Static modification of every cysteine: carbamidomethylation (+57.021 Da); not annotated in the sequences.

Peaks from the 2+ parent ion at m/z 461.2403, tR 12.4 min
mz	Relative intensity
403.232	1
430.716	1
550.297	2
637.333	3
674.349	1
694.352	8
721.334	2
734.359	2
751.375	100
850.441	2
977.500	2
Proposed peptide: AVGGSFVER (0.99)
Chemical formula: C40H64N12O13
Monoisotopic mass: 920.4716 Da
Mass error: -6.0 ppm
Explained intensity: 95%
Cleavages seen: 6 of 8
Observed mass: 920.466 Da
Order taken from the database: V7-R9
Fragment assignments:
403.232: y3
550.297: y4
637.333: y5
694.352: y6
734.359: y7-17
751.375: y7
850.441: y8

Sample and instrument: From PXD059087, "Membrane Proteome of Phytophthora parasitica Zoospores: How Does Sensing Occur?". The sample analysed here came from Phytophthora nicotianae. Enzyme: trypsin. Measurements were performed with timsTOF Pro as the instrument.